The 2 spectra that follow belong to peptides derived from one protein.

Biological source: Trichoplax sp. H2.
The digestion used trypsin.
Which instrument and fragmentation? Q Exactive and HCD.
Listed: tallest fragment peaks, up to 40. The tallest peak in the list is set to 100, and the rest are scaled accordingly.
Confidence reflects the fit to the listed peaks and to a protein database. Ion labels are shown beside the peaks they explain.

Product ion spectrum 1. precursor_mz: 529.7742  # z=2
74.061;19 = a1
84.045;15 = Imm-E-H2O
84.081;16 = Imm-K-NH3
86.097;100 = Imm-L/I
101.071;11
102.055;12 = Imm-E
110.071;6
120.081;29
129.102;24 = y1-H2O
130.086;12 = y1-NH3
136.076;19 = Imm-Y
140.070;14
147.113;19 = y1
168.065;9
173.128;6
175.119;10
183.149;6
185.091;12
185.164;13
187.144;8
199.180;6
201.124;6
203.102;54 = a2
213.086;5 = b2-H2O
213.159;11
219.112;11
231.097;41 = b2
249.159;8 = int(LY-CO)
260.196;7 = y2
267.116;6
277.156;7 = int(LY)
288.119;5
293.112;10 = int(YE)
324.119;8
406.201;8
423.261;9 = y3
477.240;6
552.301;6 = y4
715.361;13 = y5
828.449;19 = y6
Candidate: TELYEYIK
Reliability: confident, 99%

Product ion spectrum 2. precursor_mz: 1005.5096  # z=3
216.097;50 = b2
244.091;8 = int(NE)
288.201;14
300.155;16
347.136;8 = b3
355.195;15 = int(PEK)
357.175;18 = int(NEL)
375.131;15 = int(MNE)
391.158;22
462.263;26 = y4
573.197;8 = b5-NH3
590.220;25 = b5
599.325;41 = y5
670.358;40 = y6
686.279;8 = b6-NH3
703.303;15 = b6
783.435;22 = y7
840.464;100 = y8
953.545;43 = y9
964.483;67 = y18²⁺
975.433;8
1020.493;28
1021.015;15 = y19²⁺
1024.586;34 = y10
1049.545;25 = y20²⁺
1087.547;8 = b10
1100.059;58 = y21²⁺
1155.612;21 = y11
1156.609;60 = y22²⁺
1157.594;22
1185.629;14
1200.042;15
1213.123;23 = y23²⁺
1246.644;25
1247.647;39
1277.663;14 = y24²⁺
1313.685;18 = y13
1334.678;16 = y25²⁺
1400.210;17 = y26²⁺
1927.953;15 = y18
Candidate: SQMNELITGLPEKEMSAMALGLAHSLSR
Reliability: confident, 99%

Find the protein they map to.
Nucleolar protein 58 (TRIADDRAFT_30778, B3S885, Trichoplax adhaerens).

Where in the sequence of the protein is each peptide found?
SQMNELITGLPEKEMSAMALGLAHSLSR (122-149), TELYEYIK (270-277).

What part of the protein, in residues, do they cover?
The sequence coverage is 36 of 464 residues, equal to 8%.